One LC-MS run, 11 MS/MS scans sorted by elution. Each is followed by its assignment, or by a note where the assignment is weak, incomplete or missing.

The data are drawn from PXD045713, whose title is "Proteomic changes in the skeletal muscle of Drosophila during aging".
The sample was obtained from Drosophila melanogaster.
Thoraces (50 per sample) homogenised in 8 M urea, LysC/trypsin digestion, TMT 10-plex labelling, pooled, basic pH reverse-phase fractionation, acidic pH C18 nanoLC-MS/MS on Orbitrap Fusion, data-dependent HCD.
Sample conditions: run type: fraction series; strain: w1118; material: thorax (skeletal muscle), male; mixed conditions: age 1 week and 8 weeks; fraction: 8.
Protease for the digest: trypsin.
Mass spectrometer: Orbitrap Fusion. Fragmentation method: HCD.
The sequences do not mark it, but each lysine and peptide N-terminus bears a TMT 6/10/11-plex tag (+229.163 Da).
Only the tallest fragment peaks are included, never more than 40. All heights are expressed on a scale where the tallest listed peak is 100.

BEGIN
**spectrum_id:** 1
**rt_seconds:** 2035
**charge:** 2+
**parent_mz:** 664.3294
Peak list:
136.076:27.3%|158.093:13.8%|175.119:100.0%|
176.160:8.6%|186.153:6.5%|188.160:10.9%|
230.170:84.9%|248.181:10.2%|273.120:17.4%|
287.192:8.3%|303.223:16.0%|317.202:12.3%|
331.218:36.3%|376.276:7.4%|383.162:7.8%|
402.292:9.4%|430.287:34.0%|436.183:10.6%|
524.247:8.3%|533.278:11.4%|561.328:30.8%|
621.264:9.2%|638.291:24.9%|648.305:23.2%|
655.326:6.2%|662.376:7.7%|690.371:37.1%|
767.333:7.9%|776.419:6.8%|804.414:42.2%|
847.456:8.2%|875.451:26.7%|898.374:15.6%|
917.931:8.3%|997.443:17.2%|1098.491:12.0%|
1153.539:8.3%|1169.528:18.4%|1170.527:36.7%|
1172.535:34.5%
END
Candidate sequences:
1. TVMENAYDR (99%)
Matched intensity: 74%; Cleavages seen: 7 of 8; Residues whose order the peaks leave open: Y7-D8
Marked peaks: 136.076 imm(Y) | 158.093 y1-NH3 | 175.119 y1 | 230.170 intact tag | 273.120 y2-NH3 | 303.223 a1 | 331.218 b1 | 402.292 a2 | 430.287 b2 | 436.183 y3-NH3 | 524.247 y4 | 561.328 b3 | 621.264 y5-NH3 | 638.291 y5 | 655.326 parent-H2O++ | 662.376 a4 | 690.371 b4 | 767.333 y6 | 776.419 a5 | 804.414 b5 | 847.456 a6 | 875.451 b6 | 898.374 y7 | 997.443 y8 | 1153.539 b8

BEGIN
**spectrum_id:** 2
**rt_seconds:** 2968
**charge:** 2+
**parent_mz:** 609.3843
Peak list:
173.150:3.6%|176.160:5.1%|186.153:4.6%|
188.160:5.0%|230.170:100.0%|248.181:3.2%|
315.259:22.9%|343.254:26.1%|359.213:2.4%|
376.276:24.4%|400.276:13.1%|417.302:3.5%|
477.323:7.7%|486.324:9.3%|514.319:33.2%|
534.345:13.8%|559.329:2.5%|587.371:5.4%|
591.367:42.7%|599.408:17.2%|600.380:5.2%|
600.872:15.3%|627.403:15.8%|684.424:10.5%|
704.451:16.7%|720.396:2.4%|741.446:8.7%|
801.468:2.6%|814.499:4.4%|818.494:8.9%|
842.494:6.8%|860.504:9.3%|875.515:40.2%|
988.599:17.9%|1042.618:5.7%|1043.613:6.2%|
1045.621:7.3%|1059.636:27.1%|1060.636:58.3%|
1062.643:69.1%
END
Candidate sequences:
1. LGNLGGTK (99%)
Matched intensity: 65%; Cleavages seen: 7 of 7; Residues whose order the peaks leave open: none
Marked peaks: 230.170 intact tag | 315.259 a1 | 343.254 b1 | 376.276 y1 | 400.276 b2 | 477.323 y2 | 486.324 a3 | 514.319 b3 | 534.345 y3 | 591.367 y4 | 599.408 a4 | 600.380 parent-H2O++ | 600.872 parent-NH3++ | 627.403 b4 | 684.424 b5 | 704.451 y5 | 741.446 b6 | 801.468 y6-NH3 | 814.499 a7 | 818.494 y6 | 842.494 b7 | 875.515 y7

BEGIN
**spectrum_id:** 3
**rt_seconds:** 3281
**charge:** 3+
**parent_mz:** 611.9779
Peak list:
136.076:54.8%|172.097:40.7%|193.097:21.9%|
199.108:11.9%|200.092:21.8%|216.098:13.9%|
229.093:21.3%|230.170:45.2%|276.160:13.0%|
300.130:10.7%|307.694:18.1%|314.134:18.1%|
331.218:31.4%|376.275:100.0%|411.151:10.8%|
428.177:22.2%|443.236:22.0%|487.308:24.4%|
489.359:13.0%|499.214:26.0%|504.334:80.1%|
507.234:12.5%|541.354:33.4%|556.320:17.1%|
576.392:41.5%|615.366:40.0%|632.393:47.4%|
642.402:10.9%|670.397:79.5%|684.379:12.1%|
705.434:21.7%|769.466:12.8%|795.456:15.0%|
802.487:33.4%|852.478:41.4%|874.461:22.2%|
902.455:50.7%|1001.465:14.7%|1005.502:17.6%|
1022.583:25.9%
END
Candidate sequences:
1. TPIEVSDDQLNAM[+15.9949]R (90%)
Matched intensity: 25%; Cleavages seen: 5 of 13; Residues whose order the peaks leave open: P2-I3, S6-L10, N11-R14
Marked peaks: 230.170 intact tag | 331.218 b1 | 443.236 y4-CH4SO | 507.234 y4 | 541.354 b3 | 556.320 y5-CH4SO | 642.402 a4 | 670.397 b4 | 684.379 y6-CH4SO | 769.466 b5 | 1001.465 y9-CH4SO

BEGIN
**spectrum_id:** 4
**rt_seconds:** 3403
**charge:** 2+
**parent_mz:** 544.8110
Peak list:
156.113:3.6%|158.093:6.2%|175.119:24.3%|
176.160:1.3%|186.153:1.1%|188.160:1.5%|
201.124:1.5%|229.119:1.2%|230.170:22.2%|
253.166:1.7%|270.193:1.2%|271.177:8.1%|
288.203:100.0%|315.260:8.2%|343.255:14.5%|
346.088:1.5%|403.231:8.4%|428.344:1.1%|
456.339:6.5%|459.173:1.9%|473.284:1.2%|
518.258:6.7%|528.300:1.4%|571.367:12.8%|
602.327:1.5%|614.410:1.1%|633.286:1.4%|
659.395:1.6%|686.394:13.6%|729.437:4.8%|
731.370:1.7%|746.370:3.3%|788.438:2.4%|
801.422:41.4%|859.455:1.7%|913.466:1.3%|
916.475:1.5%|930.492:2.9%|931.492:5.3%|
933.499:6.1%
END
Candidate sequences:
1. LLDDDLR (50%)
2. LIDDDLR (50%)
Leucine and isoleucine cannot be told apart here.
Marked peaks, taking the likeliest candidate: 158.093 y1-NH3 | 175.119 y1 | 201.124 int(LD-CO) | 229.119 int(LD) | 230.170 intact tag | 270.193 y2-H2O | 271.177 y2-NH3 | 288.203 y2 | 315.260 a1 | 343.255 b1 | 346.088 int(DDD) | 403.231 y3 | 428.344 a2 | 456.339 b2 | 459.173 int(LDDD) | 518.258 y4 | 571.367 b3 | 633.286 y5 | 686.394 b4 | 746.370 y6 | 801.422 b5

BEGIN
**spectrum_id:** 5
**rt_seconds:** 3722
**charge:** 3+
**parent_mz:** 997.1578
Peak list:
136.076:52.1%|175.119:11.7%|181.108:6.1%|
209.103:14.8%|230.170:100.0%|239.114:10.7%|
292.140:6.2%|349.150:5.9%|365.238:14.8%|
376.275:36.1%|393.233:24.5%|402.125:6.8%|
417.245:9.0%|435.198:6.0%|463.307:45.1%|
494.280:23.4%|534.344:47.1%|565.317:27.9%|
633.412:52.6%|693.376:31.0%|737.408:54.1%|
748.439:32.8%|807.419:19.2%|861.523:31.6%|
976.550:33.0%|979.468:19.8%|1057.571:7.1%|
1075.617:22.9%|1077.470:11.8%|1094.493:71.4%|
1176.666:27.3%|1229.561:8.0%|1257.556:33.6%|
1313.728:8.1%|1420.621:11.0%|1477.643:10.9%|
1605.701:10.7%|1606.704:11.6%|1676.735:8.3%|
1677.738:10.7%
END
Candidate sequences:
1. YTAQNGDDYYGQAHTVDLDVASK (99%)
Matched intensity: 90%; Cleavages seen: 21 of 22; Residues whose order the peaks leave open: G6-D7
Marked peaks: 136.076 imm(Y) | 181.108 int(AH-CO) | 209.103 int(AH) | 230.170 intact tag | 239.114 int(HT) | 349.150 int(YGQ) | 365.238 a1 | 376.275 y1 | 393.233 b1 | 402.125 int(NGDD) | 463.307 y2 | 494.280 b2 | 534.344 y3 | 565.317 b3 | 633.412 y4 | 693.376 b4 | 748.439 y5 | 807.419 b5 | 861.523 y6 | 976.550 y7 | 979.468 b7 | 1075.617 y8 | 1077.470 b8-NH3 | 1094.493 b8 | 1176.666 y9 | 1229.561 a9 | 1257.556 b9 | 1313.728 y10 | 1420.621 b10 | 1477.643 b11 | 1605.701 b12 | 1606.704 b12 M+1 | 1676.735 b13 | 1677.738 b13 M+1

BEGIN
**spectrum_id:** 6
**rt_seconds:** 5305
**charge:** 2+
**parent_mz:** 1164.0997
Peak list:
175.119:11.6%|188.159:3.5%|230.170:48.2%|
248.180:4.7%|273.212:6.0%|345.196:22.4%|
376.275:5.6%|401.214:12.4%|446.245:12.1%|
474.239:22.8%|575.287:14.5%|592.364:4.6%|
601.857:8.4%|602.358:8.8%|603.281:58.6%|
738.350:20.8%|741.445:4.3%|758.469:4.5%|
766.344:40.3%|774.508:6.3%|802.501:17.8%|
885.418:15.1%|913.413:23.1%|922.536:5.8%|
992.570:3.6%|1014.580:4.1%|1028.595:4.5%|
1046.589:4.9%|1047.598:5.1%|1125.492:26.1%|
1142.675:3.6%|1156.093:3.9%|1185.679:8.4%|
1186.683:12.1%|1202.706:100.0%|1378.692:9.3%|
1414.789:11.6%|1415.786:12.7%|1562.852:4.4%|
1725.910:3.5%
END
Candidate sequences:
1. DEEYFPDPLAYKPER (99%)
Matched intensity: 87%; Cleavages seen: 10 of 14; Residues whose order the peaks leave open: P6-D7, P8-L9, A10-Y11, P13-E14
Marked peaks: 175.119 y1 | 230.170 intact tag | 345.196 b1 | 401.214 y3 | 446.245 a2 | 474.239 b2 | 575.287 a3 | 592.364 int(AYK) | 601.857 y8++ | 602.358 y8++ M+1 | 603.281 b3 | 738.350 a4 | 741.445 y4-NH3 | 758.469 y4 | 766.344 b4 | 802.501 int(PLAYK) | 885.418 a5 | 913.413 b5 | 992.570 y6 | 1125.492 b7 | 1185.679 y8-NH3 | 1186.683 y8-NH3 M+1 | 1202.706 y8 | 1414.789 y10 | 1415.786 y10 M+1

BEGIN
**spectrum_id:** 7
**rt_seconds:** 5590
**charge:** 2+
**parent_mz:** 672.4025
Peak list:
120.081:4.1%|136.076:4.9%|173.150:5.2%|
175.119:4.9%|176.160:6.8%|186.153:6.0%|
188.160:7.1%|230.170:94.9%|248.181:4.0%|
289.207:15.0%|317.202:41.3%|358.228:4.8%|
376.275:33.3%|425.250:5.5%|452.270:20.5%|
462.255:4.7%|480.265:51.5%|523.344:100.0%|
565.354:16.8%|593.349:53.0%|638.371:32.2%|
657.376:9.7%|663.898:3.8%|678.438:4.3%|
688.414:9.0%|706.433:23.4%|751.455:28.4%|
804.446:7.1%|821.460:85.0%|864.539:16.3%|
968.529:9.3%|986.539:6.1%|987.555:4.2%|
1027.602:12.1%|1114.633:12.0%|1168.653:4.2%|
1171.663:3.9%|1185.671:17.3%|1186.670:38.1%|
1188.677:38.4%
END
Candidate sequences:
1. SYLLDFK (99%)
Matched intensity: 77%; Cleavages seen: 6 of 6; Residues whose order the peaks leave open: none
Marked peaks: 120.081 imm(F) | 136.076 imm(Y) | 230.170 intact tag | 289.207 a1 | 317.202 b1 | 376.275 y1 | 452.270 a2 | 462.255 b2-H2O | 480.265 b2 | 523.344 y2 | 565.354 a3 | 593.349 b3 | 638.371 y3 | 678.438 a4 | 706.433 b4 | 751.455 y4 | 821.460 b5 | 864.539 y5 | 968.529 b6 | 1027.602 y6
Probable second peptide in the scan: QLADFVPGLR, charge 2, m/z 672.90; its peaks: 175.119 y1 | 657.376 b4 | 688.414 y6 | 804.446 b5 | 987.555 y9

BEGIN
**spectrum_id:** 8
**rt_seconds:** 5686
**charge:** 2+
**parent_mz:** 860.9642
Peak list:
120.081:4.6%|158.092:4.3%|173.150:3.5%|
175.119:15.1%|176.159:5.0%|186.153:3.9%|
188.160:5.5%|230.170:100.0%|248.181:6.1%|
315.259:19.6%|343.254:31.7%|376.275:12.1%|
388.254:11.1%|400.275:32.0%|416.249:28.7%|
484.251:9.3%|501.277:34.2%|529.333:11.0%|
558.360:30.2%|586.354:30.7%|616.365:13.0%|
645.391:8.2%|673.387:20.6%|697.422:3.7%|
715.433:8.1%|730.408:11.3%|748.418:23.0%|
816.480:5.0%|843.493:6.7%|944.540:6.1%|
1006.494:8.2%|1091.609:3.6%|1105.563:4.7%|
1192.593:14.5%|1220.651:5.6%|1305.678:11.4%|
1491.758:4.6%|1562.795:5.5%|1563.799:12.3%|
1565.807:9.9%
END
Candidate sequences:
1. WISVTQFEPASAR (99%)
Matched intensity: 52%; Cleavages seen: 9 of 12; Residues whose order the peaks leave open: P9-A12
Marked peaks: 120.081 imm(F) | 158.092 y1-NH3 | 175.119 y1 | 230.170 intact tag | 388.254 a1 | 416.249 b1 | 484.251 y5-NH3 | 501.277 y5 | 529.333 b2 | 616.365 b3 | 697.422 b4-H2O | 715.433 b4 | 816.480 b5 | 944.540 b6 | 1006.494 y9 | 1091.609 b7 | 1105.563 y10 | 1192.593 y11 | 1220.651 b8 | 1305.678 y12

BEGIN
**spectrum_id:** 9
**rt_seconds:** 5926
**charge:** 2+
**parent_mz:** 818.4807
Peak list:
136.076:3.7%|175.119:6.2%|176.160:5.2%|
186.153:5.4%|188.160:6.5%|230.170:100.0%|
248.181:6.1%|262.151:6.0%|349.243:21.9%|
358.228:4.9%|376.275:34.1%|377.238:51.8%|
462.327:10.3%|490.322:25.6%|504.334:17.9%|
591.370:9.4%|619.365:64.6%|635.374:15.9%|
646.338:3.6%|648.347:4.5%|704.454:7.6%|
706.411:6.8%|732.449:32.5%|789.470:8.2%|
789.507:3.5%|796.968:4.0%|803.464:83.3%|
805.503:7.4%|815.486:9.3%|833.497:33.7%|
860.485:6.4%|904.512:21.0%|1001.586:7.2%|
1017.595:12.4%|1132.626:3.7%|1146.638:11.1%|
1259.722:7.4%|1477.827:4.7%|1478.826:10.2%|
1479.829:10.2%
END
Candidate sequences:
1. FIELTPAMQK (99%)
Matched intensity: 86%; Cleavages seen: 9 of 9; Residues whose order the peaks leave open: none
Marked peaks: 230.170 intact tag | 349.243 a1 | 376.275 y1 | 377.238 b1 | 462.327 a2 | 490.322 b2 | 504.334 y2 | 591.370 a3 | 619.365 b3 | 635.374 y3 | 704.454 a4 | 706.411 y4 | 732.449 b4 | 803.464 y5 | 805.503 a5 | 815.486 b5-H2O | 833.497 b5 | 904.512 y6 | 1001.586 b7 | 1017.595 y7 | 1132.626 b8 | 1146.638 y8 | 1259.722 y9

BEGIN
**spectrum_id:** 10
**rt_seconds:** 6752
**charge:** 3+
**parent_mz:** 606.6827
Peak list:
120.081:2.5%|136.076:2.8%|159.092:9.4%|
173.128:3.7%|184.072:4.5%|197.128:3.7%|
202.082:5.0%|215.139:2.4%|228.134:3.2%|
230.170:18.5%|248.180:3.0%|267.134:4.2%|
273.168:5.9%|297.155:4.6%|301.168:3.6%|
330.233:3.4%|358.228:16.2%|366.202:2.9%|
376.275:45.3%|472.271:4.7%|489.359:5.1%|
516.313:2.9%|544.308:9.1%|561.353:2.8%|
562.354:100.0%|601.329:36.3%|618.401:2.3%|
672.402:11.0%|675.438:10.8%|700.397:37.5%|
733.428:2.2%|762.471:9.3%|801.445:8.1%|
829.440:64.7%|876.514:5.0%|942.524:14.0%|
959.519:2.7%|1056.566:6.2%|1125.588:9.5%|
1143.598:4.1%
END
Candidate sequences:
1. QWGVELNSIWK (99%)
Matched intensity: 89%; Cleavages seen: 10 of 10; Residues whose order the peaks leave open: none
Marked peaks: 159.092 imm(W) | 184.072 int(NS-H2O) | 202.082 int(NS) | 228.134 int(LN) | 230.170 intact tag | 273.168 y2-NH3++ | 330.233 a1 | 358.228 b1 | 376.275 y1 | 516.313 a2 | 544.308 b2 | 562.354 y2 | 601.329 b3 | 672.402 a4 | 675.438 y3 | 700.397 b4 | 762.471 y4 | 801.445 a5 | 829.440 b5 | 876.514 y5 | 942.524 b6 | 1056.566 b7 | 1125.588 b8-H2O | 1143.598 b8

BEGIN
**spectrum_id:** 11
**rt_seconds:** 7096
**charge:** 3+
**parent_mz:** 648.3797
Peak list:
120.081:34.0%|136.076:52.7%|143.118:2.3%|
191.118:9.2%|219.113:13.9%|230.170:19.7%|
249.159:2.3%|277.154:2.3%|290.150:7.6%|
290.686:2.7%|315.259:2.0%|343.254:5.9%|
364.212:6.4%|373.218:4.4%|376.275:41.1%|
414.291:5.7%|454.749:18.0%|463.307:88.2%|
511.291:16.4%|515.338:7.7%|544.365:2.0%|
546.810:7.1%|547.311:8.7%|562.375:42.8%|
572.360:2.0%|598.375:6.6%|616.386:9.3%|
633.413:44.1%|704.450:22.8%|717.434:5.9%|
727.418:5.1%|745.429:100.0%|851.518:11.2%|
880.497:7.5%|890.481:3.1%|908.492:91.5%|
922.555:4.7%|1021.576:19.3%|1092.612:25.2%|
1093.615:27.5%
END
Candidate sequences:
1. LATTEYLAFAAVSK (99%)
Matched intensity: 91%; Cleavages seen: 13 of 13; Residues whose order the peaks leave open: none
Marked peaks: 120.081 imm(F) | 136.076 imm(Y) | 191.118 int(AF-CO) | 219.113 int(AF) | 230.170 intact tag | 249.159 int(YL-CO) | 277.154 int(YL) | 290.150 int(AFA) | 315.259 a1 | 343.254 b1 | 376.275 y1 | 414.291 b2 | 463.307 y2 | 515.338 b3 | 544.365 y3-H2O | 562.375 y3 | 598.375 b4-H2O | 616.386 b4 | 633.413 y4 | 704.450 y5 | 717.434 a5 | 727.418 b5-H2O | 745.429 b5 | 851.518 y6 | 880.497 a6 | 890.481 b6-H2O | 908.492 b6 | 922.555 y7 | 1021.576 b7 | 1092.612 b8 | 1093.615 b8 M+1